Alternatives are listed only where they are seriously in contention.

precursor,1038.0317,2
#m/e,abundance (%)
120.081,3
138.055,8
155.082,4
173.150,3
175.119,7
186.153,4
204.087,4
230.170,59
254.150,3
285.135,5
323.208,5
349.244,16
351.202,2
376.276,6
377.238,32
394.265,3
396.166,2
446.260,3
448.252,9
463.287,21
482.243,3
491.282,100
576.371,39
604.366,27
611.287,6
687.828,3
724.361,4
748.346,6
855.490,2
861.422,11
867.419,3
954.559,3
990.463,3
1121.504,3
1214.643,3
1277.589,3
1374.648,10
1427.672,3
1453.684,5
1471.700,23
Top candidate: (tmt)-FNLPPGVMEHFETATR [0.99]
PTMs: a TMT 6/10/11-plex tag on the N-terminus; Elemental formula: C91[13C]4H144N23[15N]O26S; Calculated monoisotopic mass: 2074.0509 Da; Mass error: -1.0 ppm; Backbone bonds with an ion: 12 of 15; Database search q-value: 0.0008
Peak annotations: b2 at 491.282 | tag ion at 230.170 | a3 at 576.371 | b1 at 377.238 | b3 at 604.366 | y13 at 1471.700 | a2 at 463.287 | a1 at 349.244 | y7 at 861.422 | y12 at 1374.648 | y4 at 448.252 | y1 at 175.119 | int(PPGVME) at 611.287 | int(HF) at 285.135 | y13-H2O at 1453.684 | y6 at 724.361 | int(PG) at 155.082 | b7 at 954.559 | y11 at 1277.589 | int(PGV) at 254.150 | b9 at 1214.643 | int(PPGVM) at 482.243 | imm F at 120.081 | y9 at 1121.504 | y12++ at 687.828 | y8 at 990.463 | int(PPGV) at 351.202 | b6 at 855.490

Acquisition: Proteolysis was carried out with trypsin. MS used: Q Exactive HF. Where isotope peaks gave a fragment's charge, it was converted to its singly charged m/z.